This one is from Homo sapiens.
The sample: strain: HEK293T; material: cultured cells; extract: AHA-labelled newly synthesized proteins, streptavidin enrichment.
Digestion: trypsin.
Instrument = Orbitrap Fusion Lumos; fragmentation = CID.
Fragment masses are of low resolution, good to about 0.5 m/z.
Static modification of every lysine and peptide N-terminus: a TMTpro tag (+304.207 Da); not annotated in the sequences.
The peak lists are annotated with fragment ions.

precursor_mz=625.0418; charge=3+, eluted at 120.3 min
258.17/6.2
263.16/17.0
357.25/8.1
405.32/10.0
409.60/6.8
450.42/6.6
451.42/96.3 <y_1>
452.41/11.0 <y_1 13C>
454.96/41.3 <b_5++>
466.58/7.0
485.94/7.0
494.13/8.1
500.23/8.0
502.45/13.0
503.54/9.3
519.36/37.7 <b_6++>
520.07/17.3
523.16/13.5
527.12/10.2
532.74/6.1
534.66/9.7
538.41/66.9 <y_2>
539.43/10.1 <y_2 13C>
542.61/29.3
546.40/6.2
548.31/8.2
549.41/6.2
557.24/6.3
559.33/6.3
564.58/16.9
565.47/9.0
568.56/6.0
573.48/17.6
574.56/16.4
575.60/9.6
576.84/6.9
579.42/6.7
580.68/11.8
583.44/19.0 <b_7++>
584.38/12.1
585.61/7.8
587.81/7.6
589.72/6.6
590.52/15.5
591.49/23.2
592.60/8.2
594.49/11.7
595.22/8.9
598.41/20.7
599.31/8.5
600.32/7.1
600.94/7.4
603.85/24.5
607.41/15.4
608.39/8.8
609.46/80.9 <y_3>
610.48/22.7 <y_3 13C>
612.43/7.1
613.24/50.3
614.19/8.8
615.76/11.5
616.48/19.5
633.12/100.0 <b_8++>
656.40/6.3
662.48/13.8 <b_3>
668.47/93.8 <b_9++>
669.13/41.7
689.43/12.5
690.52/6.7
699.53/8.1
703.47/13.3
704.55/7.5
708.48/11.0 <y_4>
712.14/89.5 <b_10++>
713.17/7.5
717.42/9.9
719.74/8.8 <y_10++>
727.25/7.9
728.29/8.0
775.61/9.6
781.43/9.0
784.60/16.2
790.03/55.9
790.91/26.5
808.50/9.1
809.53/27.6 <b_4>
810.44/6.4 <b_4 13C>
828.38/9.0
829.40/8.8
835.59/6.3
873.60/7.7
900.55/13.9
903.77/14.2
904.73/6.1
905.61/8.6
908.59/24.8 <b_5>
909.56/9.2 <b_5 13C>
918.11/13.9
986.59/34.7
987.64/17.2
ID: MLLFVEQVASK, 0.99
Theoretical neutral mass: 1872.1040 Da
Explained intensity: 43%
Organism: Homo sapiens
Order taken from the database: none